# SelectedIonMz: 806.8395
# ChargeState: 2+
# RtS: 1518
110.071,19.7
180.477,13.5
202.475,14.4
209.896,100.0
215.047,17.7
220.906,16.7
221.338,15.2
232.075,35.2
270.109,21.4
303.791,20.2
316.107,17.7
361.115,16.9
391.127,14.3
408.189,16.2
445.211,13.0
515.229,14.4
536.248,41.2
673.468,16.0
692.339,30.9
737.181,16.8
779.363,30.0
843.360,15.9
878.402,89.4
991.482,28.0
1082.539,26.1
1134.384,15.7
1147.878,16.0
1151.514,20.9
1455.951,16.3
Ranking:
  AC[Carbamidomethyl]ETC[Carbamidomethyl]IGEGVGAC[Carbamidomethyl]TK (prob. 99%)
Molecular formula: C62H105N19O25S3; Precursor error: -2.9 ppm; Matched intensity: 40%; Peptide ends: one end was not made by the enzyme; Order taken from the database: A1-C2, G7-E8, G9-V10, G11-A12, C13-K15
Fragment assignments: {"b2": 232.075, "b3": 361.115, "int(C[Carbamidomethyl]ET)": 391.127, "y3": 408.189, "y5": 536.248, "y7": 692.339, "y9": 878.402, "y10": 991.482, "y11": 1151.514}

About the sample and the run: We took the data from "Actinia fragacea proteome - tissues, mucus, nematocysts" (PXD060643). The sample was obtained from Actinia fragacea. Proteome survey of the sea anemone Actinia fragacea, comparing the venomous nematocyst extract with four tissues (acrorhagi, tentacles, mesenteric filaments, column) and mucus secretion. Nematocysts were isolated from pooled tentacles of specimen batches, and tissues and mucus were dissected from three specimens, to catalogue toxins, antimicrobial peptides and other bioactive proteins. Proteins were cut into peptides with trypsin. Spectra were acquired by HCD fragmentation; the instrument was Q Exactive HF.